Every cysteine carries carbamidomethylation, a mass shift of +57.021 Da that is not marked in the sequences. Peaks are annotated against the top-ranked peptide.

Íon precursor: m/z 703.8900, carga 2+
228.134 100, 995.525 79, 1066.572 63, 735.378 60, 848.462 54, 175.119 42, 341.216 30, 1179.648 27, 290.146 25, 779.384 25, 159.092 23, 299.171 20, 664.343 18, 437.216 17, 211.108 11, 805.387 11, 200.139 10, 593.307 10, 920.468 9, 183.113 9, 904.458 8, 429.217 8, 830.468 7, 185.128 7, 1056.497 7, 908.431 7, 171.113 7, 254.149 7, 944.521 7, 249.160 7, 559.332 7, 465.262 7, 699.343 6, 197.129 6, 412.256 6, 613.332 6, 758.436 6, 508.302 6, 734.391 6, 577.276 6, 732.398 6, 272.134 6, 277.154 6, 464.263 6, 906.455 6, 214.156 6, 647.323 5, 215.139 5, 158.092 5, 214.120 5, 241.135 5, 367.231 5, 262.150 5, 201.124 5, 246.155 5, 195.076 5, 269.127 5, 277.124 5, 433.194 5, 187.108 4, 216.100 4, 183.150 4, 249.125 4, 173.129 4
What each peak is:
- 175.119: y1
- 290.146: y2
- 437.216: y3
- 664.343: y5
- 735.378: y6
- 848.462: y7
- 995.525: y8
- 1066.572: y9
- 1179.648: y10
- 228.134: b2
- 341.216: b3
- 412.256: b4
- 559.332: b5
- 158.092: y1-NH3
- 272.134: y2-H2O
- 647.323: y5-NH3
- 211.108: b2-NH3
- 200.139: a2
- 185.128: int LA
- 299.171: int NLA
Peptide call: LNLAFIANLFN(deam)R
Conf.: fairly high, 90%
Modifications: deamidation on N11 | Theoretical neutral mass: 1405.7718 Da | Bonds covered: 9 of 11 | Protein match: Plastin-2 (LCP1, P13796) | Precursor neutral mass: 1405.765 Da | Order not fixed by the main ion series: L1-N2, N8-L9

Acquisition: Organism: Homo sapiens. The sample: material: monocyte culture supernatant (secretome); method: SDS-PAGE in-gel digest, nanoLC-MS/MS Q Exactive HCD, label-free. Enzyme used for proteolysis: trypsin. Fragmentation was done with HCD.